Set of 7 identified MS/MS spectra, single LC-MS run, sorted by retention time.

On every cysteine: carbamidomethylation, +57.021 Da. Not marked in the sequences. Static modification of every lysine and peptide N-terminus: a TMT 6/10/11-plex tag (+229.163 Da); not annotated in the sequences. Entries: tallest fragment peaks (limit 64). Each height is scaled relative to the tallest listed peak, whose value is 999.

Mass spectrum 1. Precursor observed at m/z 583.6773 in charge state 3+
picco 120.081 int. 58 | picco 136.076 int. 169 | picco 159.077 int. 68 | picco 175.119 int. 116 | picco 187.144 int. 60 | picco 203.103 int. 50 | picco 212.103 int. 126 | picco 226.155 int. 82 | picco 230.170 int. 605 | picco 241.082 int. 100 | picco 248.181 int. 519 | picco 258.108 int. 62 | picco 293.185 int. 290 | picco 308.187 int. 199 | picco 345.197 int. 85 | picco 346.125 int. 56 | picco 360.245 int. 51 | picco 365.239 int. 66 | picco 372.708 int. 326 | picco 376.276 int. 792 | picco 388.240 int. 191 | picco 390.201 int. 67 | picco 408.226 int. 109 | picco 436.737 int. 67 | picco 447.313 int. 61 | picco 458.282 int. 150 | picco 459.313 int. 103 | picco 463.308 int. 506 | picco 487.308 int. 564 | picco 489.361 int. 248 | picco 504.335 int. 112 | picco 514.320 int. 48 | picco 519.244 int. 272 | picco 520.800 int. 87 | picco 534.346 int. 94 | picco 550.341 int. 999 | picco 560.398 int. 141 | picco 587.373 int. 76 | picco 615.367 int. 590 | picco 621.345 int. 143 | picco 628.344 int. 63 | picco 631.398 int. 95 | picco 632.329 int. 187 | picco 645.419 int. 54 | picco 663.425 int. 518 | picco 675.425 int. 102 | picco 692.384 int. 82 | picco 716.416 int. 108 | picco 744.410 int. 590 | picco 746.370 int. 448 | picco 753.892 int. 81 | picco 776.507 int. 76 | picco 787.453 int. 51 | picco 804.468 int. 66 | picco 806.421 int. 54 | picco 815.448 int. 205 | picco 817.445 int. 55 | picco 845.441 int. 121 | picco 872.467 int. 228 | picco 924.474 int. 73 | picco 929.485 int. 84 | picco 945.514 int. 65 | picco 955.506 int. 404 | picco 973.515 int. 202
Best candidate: GTVQEAGTLLSSK 99%
Assigned peaks: {"159.077": "int. GT", "230.170": "intact tag", "258.108": "int. QE", "360.245": "a2", "376.276": "y1", "388.240": "b2", "459.313": "a3", "463.308": "y2", "487.308": "b3", "550.341": "y3", "587.373": "a4", "615.367": "b4", "645.419": "y4-H2O", "663.425": "y4", "716.416": "a5", "744.410": "b5", "776.507": "y5", "787.453": "a6", "815.448": "b6", "872.467": "b7", "955.506": "b8-H2O", "973.515": "b8"}

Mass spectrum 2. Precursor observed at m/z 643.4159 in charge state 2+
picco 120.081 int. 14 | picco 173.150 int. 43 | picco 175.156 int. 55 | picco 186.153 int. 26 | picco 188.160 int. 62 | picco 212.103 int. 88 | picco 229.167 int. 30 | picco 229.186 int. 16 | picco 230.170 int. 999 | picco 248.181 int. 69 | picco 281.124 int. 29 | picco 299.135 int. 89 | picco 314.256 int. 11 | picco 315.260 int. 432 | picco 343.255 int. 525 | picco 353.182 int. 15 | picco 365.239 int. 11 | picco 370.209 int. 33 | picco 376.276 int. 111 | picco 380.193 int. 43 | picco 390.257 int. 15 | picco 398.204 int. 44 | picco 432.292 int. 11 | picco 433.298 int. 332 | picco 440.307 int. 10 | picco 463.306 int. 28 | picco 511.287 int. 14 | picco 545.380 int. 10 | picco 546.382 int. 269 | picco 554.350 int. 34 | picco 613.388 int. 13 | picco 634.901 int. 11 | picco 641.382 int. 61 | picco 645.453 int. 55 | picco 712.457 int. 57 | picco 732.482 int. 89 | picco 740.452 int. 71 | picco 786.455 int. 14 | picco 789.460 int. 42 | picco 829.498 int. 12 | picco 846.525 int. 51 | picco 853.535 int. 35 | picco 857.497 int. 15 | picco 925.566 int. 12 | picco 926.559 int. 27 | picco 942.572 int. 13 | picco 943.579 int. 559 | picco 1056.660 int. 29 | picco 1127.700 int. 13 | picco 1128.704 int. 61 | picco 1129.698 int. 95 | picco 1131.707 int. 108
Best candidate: LPNSVLGK 99%
Assigned peaks: {"212.103": "int. PN", "230.170": "intact tag", "281.124": "int. PNS-H2O", "299.135": "int. PNS", "315.260": "a1", "343.255": "b1", "376.276": "y1", "398.204": "int. PNSV", "433.298": "y2", "440.307": "b2", "511.287": "int. PNSVL", "546.382": "y3", "554.350": "b3", "613.388": "a4", "634.901": "prec-NH3++", "641.382": "b4", "645.453": "y4", "712.457": "a5", "732.482": "y5", "740.452": "b5", "829.498": "y6-NH3", "846.525": "y6", "853.535": "b6", "925.566": "y7-H2O", "926.559": "y7-NH3", "943.579": "y7"}

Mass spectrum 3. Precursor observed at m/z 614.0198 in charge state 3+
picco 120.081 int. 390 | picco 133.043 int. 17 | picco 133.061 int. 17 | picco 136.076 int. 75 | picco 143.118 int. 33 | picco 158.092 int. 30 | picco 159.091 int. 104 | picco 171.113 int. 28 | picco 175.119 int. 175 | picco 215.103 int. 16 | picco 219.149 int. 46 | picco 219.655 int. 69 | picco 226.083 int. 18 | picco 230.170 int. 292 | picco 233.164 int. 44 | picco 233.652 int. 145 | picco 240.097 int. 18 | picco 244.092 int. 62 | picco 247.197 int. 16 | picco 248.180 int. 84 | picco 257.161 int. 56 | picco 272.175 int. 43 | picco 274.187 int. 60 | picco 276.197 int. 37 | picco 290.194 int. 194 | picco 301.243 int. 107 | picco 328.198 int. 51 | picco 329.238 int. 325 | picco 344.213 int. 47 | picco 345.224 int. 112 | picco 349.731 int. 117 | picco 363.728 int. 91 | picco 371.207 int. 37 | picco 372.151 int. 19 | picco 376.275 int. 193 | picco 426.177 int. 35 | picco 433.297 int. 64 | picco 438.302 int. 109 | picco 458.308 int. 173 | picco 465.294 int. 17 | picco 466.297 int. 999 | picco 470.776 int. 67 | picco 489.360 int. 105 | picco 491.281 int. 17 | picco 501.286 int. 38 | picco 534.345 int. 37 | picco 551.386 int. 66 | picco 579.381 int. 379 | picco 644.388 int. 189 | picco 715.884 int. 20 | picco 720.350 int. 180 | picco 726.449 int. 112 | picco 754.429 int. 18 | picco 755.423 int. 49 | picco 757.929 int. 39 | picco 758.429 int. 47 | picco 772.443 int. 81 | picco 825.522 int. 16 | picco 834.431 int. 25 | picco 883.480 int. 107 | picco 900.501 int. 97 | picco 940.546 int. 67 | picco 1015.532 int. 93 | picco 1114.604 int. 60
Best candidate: VHLFVDQQWLAVR 99%
Assigned peaks: {"120.081": "imm. F", "143.118": "int. AV-CO", "158.092": "y1-NH3", "159.091": "imm. W", "171.113": "int. AV", "175.119": "y1", "215.103": "int. VD", "230.170": "intact tag", "233.652": "b2++", "244.092": "int. DQ", "257.161": "y2-NH3", "274.187": "y2", "290.194": "b3++", "301.243": "a1", "328.198": "y3-NH3", "329.238": "b1", "345.224": "y3", "363.728": "b4++", "371.207": "int. WLA", "372.151": "int. DQQ", "438.302": "a2", "458.308": "y4", "466.297": "b2", "470.776": "b6++", "551.386": "a3", "579.381": "b3", "644.388": "y5", "726.449": "b4", "755.423": "y6-NH3", "772.443": "y6", "825.522": "b5", "883.480": "y7-NH3", "900.501": "y7", "940.546": "b6", "1015.532": "y8", "1114.604": "y9"}

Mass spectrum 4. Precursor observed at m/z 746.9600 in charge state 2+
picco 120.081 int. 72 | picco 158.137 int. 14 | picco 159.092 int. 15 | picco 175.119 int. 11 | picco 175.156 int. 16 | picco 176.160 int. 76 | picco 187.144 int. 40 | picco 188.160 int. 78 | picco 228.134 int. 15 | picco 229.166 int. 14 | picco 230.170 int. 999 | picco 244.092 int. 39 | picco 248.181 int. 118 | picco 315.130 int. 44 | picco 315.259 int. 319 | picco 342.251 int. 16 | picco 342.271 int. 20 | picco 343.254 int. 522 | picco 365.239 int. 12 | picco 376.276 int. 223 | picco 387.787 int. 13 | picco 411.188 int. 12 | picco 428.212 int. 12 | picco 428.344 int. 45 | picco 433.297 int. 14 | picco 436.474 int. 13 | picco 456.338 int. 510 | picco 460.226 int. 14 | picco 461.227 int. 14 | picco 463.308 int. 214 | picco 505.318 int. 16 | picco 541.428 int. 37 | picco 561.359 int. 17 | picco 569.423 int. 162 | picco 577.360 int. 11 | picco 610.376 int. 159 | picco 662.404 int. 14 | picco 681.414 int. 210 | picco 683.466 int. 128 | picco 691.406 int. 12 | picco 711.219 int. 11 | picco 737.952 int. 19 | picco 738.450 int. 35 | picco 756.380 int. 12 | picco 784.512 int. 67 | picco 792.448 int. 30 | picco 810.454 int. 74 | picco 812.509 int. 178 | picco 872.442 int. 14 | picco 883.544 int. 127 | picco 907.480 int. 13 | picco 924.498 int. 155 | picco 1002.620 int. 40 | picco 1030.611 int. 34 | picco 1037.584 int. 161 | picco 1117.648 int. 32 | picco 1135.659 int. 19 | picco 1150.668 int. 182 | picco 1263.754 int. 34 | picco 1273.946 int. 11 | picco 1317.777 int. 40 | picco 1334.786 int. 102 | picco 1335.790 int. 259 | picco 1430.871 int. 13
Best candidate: ILLNEAFSK 99%
Assigned peaks: {"120.081": "imm. F", "228.134": "int. LN", "230.170": "intact tag", "244.092": "int. NE", "315.130": "int. NEA", "315.259": "a1", "343.254": "b1", "376.276": "y1", "428.212": "int. LNEA", "428.344": "a2", "456.338": "b2", "463.308": "y2", "541.428": "a3", "569.423": "b3", "610.376": "y3", "681.414": "y4", "683.466": "b4", "737.952": "prec-H2O++", "738.450": "prec-NH3++", "784.512": "a5", "792.448": "y5-H2O", "810.454": "y5", "812.509": "b5", "883.544": "b6", "907.480": "y6-NH3", "924.498": "y6", "1002.620": "a7", "1030.611": "b7", "1037.584": "y7", "1117.648": "b8", "1150.668": "y8"}

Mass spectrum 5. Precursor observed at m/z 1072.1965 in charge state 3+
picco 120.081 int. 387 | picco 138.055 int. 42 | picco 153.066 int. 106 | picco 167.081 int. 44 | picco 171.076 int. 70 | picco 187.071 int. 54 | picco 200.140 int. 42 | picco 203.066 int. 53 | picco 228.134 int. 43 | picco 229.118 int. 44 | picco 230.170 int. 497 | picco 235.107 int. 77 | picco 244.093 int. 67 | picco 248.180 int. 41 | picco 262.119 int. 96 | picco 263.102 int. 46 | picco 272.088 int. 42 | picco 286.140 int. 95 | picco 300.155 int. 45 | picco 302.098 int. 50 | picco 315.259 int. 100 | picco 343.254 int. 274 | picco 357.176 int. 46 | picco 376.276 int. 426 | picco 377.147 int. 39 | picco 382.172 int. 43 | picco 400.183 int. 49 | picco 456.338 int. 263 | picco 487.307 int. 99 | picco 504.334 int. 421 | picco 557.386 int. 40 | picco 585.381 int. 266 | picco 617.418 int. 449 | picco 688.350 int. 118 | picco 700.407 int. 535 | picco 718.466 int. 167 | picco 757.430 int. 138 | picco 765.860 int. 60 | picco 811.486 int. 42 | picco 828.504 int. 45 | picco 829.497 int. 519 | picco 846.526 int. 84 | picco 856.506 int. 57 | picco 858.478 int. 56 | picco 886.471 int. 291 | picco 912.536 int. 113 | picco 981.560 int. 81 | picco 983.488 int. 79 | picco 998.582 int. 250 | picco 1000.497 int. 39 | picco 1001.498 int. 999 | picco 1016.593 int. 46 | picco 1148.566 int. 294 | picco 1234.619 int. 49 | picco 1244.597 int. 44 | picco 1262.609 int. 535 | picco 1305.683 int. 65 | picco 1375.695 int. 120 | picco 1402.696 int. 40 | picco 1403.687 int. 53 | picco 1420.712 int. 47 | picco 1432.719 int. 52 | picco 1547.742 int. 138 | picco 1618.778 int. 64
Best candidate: LLEDGEDFNLGDALDSSNSM(ox)QTIQK 99%
Assigned peaks: {"120.081": "imm. F", "187.071": "int. GE", "200.140": "int. NL-CO", "203.066": "int. DS", "228.134": "int. NL", "229.118": "int. LD", "230.170": "intact tag", "235.107": "int. DF-CO", "244.093": "int. GDA", "262.119": "int. FN", "263.102": "int. DF", "286.140": "int. LGD", "300.155": "int. DAL", "302.098": "int. EDG", "315.259": "a1", "343.254": "b1", "357.176": "int. LGDA", "376.276": "y1", "377.147": "int. DFN", "400.183": "int. NLGD", "456.338": "b2", "487.307": "y2-NH3", "504.334": "y2", "557.386": "a3", "585.381": "b3", "617.418": "y3", "700.407": "b4", "718.466": "y4", "757.430": "b5", "829.497": "y5-NH3", "846.526": "y5", "858.478": "a6", "886.471": "b6", "983.488": "b7-H2O", "1001.498": "b7", "1016.593": "y7-CH4SO", "1148.566": "b8", "1234.619": "a9", "1244.597": "b9-H2O", "1262.609": "b9", "1375.695": "b10", "1432.719": "b11", "1547.742": "b12", "1618.778": "b13"}

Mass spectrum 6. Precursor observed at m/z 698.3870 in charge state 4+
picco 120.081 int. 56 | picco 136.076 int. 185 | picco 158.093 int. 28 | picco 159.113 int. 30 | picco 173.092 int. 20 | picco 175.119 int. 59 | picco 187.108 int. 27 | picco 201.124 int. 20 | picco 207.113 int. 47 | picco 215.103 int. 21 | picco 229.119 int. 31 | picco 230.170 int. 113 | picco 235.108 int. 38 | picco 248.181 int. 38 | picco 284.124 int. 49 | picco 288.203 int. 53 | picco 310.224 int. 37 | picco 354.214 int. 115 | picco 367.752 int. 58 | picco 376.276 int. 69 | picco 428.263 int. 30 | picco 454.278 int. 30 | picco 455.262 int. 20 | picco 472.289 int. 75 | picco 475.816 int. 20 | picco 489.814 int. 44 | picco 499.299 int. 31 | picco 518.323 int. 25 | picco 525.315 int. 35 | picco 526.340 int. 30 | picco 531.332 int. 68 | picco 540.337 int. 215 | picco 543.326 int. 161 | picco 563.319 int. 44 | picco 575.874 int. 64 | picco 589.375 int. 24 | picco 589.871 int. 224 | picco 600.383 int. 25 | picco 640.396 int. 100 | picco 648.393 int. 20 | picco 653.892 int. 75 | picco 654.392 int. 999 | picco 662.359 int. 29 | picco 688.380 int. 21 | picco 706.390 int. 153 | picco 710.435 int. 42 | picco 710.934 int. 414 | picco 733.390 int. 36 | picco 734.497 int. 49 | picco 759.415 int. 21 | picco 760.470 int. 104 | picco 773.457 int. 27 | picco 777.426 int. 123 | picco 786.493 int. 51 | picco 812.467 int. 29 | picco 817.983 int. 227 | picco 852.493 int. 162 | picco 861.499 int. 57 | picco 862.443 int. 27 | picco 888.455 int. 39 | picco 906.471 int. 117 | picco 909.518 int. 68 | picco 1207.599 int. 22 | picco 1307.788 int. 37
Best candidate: FKPFTVEIVDSVEAYATM(ox)LR 99%
Assigned peaks: {"120.081": "imm. F", "136.076": "imm. Y", "158.093": "y1-NH3", "159.113": "int. SV-CO", "173.092": "int. AT", "175.119": "y1", "187.108": "int. SV", "201.124": "int. TV", "207.113": "int. AY-CO", "215.103": "int. VD", "229.119": "int. VE", "230.170": "intact tag", "235.108": "int. AY", "288.203": "y2", "367.752": "b2++", "472.289": "y4-CH4SO", "489.814": "b4++", "531.332": "b5-H2O++", "540.337": "b5++", "543.326": "y5-CH4SO", "589.871": "b6++", "654.392": "b7++", "706.390": "y6-CH4SO", "710.934": "b8++", "734.497": "b2", "760.470": "b9++", "777.426": "y7-CH4SO", "817.983": "b10++", "852.493": "b11-H2O++", "861.499": "b11++", "906.471": "y8-CH4SO", "1207.599": "y11-CH4SO", "1307.788": "b7"}

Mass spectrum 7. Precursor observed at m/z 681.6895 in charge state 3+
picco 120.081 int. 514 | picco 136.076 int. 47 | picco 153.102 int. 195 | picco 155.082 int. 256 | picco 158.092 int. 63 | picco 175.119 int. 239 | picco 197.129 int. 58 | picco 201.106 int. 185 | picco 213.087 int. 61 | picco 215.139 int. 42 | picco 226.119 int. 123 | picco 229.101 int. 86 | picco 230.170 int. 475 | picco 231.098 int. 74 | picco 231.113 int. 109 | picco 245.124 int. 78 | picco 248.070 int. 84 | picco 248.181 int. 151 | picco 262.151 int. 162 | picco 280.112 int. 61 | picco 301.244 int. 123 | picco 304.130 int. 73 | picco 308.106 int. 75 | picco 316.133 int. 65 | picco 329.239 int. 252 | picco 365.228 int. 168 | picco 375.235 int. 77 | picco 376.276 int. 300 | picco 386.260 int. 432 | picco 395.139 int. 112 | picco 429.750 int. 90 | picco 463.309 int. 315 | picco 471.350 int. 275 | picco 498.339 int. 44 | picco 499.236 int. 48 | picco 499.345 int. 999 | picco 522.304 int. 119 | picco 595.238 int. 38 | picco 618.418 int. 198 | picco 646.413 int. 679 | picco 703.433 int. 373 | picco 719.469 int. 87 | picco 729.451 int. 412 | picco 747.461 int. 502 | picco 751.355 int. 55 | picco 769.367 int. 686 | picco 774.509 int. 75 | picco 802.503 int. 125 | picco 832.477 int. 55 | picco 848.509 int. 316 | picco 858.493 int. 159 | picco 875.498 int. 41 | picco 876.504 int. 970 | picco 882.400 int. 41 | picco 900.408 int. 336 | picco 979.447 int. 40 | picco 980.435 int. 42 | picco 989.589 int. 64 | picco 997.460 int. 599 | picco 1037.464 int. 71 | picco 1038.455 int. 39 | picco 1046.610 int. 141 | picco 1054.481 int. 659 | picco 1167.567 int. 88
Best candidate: VGLFTEIGPMSCFISR 99%
Assigned peaks: {"120.081": "imm. F", "155.082": "int. GP", "158.092": "y1-NH3", "175.119": "y1", "201.106": "int. PM-CO", "213.087": "int. TE-H2O", "229.101": "int. PM", "230.170": "intact tag", "231.098": "int. TE", "245.124": "y2-NH3", "248.070": "int. SC", "262.151": "y2", "280.112": "int. CF-CO", "301.244": "a1", "308.106": "int. CF", "316.133": "int. PMS", "329.239": "b1", "375.235": "y3", "386.260": "b2", "395.139": "int. SCF", "471.350": "a3", "499.236": "y8++", "499.345": "b3", "522.304": "y4", "618.418": "a4", "646.413": "b4", "719.469": "a5", "729.451": "b5-H2O", "747.461": "b5", "751.355": "y6-H2O", "769.367": "y6", "848.509": "a6", "858.493": "b6-H2O", "876.504": "b6", "882.400": "y7-H2O", "900.408": "y7", "979.447": "y8-H2O", "980.435": "y8-NH3", "989.589": "b7", "997.460": "y8", "1037.464": "y9-NH3", "1046.610": "b8", "1054.481": "y9", "1167.567": "y10"}

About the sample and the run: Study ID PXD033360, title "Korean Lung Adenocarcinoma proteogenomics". Sample origin: Homo sapiens. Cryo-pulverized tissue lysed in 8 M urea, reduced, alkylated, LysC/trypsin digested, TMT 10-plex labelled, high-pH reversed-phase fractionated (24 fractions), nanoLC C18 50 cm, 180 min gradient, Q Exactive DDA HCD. Sample details: material: lung tissue; clinical group: never-smoker lung adenocarcinoma without EGFR or ALK alteration; extract: tryptic peptides, high-pH reversed-phase fraction, global proteome; fraction: 1. Proteins were proteolysed with trypsin. The instrument in this experiment was Q Exactive; ions were fragmented by HCD.